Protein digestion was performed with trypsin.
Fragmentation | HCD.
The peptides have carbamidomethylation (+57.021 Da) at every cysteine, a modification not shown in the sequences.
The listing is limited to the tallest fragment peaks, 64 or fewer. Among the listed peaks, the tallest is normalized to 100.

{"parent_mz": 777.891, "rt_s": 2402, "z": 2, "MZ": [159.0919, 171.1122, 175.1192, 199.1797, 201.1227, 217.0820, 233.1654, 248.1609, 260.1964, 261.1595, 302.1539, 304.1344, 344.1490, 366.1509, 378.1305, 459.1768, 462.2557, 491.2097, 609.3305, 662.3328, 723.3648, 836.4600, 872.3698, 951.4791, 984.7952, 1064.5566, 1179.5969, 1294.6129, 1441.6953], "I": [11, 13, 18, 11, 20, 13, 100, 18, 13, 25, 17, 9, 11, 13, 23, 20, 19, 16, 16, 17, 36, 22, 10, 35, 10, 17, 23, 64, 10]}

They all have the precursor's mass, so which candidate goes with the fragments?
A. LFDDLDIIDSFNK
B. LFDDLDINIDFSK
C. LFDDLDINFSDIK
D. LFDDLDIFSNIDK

C, that is, LFDDLDINFSDIK. The b and y ions that match come to 9 for A, 10 for B, 12 for C and 9 for D.

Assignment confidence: near certain, 99%
Fragment annotation: 233.1654 -> a2, 260.1964 -> y2, 261.1595 -> b2, 378.1305 -> int. FDD, 462.2557 -> y4, 491.2097 -> b4, 609.3305 -> y5, 723.3648 -> y6, 836.4600 -> y7, 951.4791 -> y8, 1064.5566 -> y9, 1179.5969 -> y10, 1294.6129 -> y11, 1441.6953 -> y12